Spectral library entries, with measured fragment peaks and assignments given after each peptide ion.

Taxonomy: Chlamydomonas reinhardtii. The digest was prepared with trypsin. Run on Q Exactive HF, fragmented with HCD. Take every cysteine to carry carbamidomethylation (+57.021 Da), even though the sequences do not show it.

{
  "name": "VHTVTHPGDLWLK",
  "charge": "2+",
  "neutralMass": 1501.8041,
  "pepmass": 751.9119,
  "mz": [101.0713, 109.0285, 110.0716, 127.0389, 129.0545, 129.0916, 129.1026, 130.0860, 131.0709, 133.0433, 136.0764, 143.1170, 145.0494, 147.1016, 147.1127, 157.0401, 159.0918, 163.0599, 166.0609, 167.3057, 175.1189, 183.0651, 201.0766, 201.0981, 209.1399, 219.0864, 219.1089, 220.1079, 227.2297, 237.1345, 239.1136, 260.1964, 291.1449, 307.3663, 308.1080, 320.1730, 324.1303, 338.1818, 347.1691, 351.9319, 380.8453, 383.1920, 402.1750, 562.2067, 607.2825, 632.3344, 690.3268, 702.8718, 708.3188, 730.8029, 761.3782, 828.4595, 924.4358, 1066.5638, 1071.5002, 1142.5508, 1266.6669],
  "RelativeIntensity": [12, 10, 80, 14, 8, 7, 28, 14, 8, 24, 9, 9, 48, 87, 26, 8, 16, 17, 44, 8, 37, 13, 18, 15, 20, 12, 13, 31, 8, 100, 16, 22, 12, 9, 10, 12, 9, 30, 12, 8, 8, 26, 8, 14, 11, 22, 9, 11, 9, 12, 21, 41, 45, 10, 47, 22, 18],
  "ion": ["", "", "H immonium", "", "", "", "y1-H2O+", "y1-NH3+", "", "", "", "", "", "", "y1+", "", "W immonium", "", "", "", "", "", "", "", "a2+", "", "", "", "", "b2+", "", "y2+", "", "", "", "b3-H2O+", "", "b3+", "", "", "", "internal-PGDL", "", "", "", "", "", "", "", "", "", "y7+", "", "y9+", "", "", ""]
}
Conf.: near certain, 99%

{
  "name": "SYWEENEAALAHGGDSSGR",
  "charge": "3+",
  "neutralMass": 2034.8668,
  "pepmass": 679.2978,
  "mz": [101.0715, 110.0716, 120.0810, 127.0389, 129.1026, 130.0653, 136.0762, 147.1017, 147.1131, 156.0768, 159.0916, 170.0597, 171.0766, 171.1014, 173.1284, 175.1196, 183.1132, 185.1647, 197.1289, 212.1039, 215.1393, 219.0868, 223.1076, 228.1348, 244.0935, 251.1025, 269.1607, 291.1442, 299.1047, 315.1305, 316.1301, 324.1912, 356.1930, 383.2310, 386.6701, 393.2130, 406.2028, 411.2239, 469.2776, 503.9288, 506.2979, 516.2714, 549.7698, 635.2733, 661.3540, 670.3232, 671.3162, 732.3640, 736.3337, 740.3539, 741.3577, 772.3273, 791.3464, 800.8596, 807.4155, 843.3674, 902.4730, 945.4470, 956.4584, 1027.4895, 1031.4637, 1059.5114, 1098.5259, 1146.5668],
  "RelativeIntensity": [5, 29, 19, 4, 7, 4, 13, 22, 5, 100, 48, 9, 4, 4, 5, 6, 5, 8, 5, 5, 7, 5, 38, 7, 4, 6, 14, 4, 4, 4, 6, 13, 14, 4, 5, 27, 9, 14, 6, 4, 9, 4, 6, 16, 5, 5, 7, 5, 4, 4, 7, 14, 5, 4, 4, 13, 7, 5, 6, 7, 5, 4, 5, 8],
  "ion": ["", "H immonium", "", "", "", "", "Y immonium", "", "", "", "W immonium", "", "", "", "", "y1+", "", "", "", "", "", "", "a2+", "", "", "b2+", "", "", "", "internal-NEA", "", "", "", "", "y8++", "", "y4+", "", "", "", "", "", "y12++", "y7+", "", "", "y14++", "", "", "", "", "y8+", "y16-H2O++", "", "", "y9+", "", "", "y10+", "y11+", "", "", "y12+", ""]
}
Conf.: near certain, 99%

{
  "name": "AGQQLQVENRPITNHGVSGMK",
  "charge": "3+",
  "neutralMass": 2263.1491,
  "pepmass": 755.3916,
  "mz": [101.0716, 101.4026, 110.0719, 118.8593, 129.0661, 129.1023, 145.0502, 146.0931, 147.1014, 147.1124, 163.0603, 183.0641, 186.0873, 197.1283, 209.5379, 213.0982, 214.1004, 225.3616, 229.1297, 239.0941, 240.0979, 255.1222, 257.1233, 272.1219, 274.1493, 298.7865, 353.1776, 422.2049, 453.2478, 498.2657, 578.2964, 707.3710, 715.3519, 747.2894, 761.3825, 770.3816, 819.9198, 820.4168, 875.4513, 883.9490, 884.4494, 940.4930, 940.9912, 987.4853, 997.0190, 1004.5172, 1005.0209, 1327.5509, 1961.1967],
  "RelativeIntensity": [100, 12, 20, 13, 32, 36, 27, 20, 57, 22, 13, 14, 18, 13, 11, 12, 14, 23, 13, 18, 25, 12, 57, 14, 15, 12, 13, 22, 12, 20, 23, 16, 18, 15, 17, 22, 46, 58, 31, 33, 43, 25, 50, 17, 16, 21, 29, 15, 16],
  "ion": ["a2+", "", "H immonium", "", "b2+", "y1-H2O+", "", "", "", "y1+", "", "", "internal-GQ", "", "", "", "", "", "a3+", "", "b3-NH3+", "", "b3+", "", "", "", "", "y4+", "", "b5+", "y6+", "", "y7+", "", "y14-H2O++", "y14++", "y15++", "y15++ isotope", "", "y16++", "y16++ isotope", "y17++", "y17++ isotope", "", "", "y18++", "y18++ isotope", "", ""]
}
Conf.: near certain, 99%

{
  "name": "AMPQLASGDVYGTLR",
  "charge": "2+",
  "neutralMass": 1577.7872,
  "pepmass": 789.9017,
  "mz": [101.0714, 102.0553, 104.0534, 110.0717, 115.0868, 120.0810, 127.0866, 129.0660, 129.1022, 136.0757, 141.1025, 147.1017, 159.0916, 169.0975, 173.0918, 175.0895, 175.1191, 182.0809, 183.1124, 186.0875, 187.0867, 198.1238, 203.0848, 226.1185, 228.1338, 232.1406, 253.0927, 257.1229, 262.1497, 272.1759, 288.2026, 300.1702, 308.1707, 324.1278, 329.1488, 339.2024, 361.2183, 410.2401, 577.2716, 588.3463, 609.3331, 631.3249, 655.3537, 680.3447, 688.8592, 704.3254, 708.4046, 719.3816, 747.3733, 880.4564, 904.4591, 967.4797, 1005.5258, 1006.5057, 1038.5211, 1040.5096, 1076.5461, 1147.5901, 1151.6071, 1215.6305, 1278.6179, 1279.6404, 1280.6602, 1376.6871],
  "RelativeIntensity": [24, 6, 12, 25, 19, 48, 14, 6, 11, 21, 18, 25, 18, 5, 6, 11, 32, 8, 6, 5, 7, 14, 9, 100, 6, 6, 10, 5, 9, 15, 8, 27, 9, 9, 9, 29, 8, 15, 9, 8, 10, 7, 8, 9, 15, 7, 16, 5, 12, 15, 10, 33, 13, 12, 46, 8, 10, 11, 41, 6, 7, 17, 11, 7],
  "ion": ["Q immonium", "", "M immonium", "", "", "", "", "", "", "Y immonium", "", "", "", "", "", "a2+", "y1+", "", "", "", "", "", "b2+", "", "", "", "", "", "", "", "y2+", "", "", "", "", "internal-PQL", "", "internal-PQLA", "", "", "y5+", "y12-H2O++", "", "y13-NH3++", "y13++", "", "y6+", "", "", "y8+", "", "y9+", "", "", "y10+", "", "", "", "y11+", "", "", "", "", ""]
}
Conf.: near certain, 99%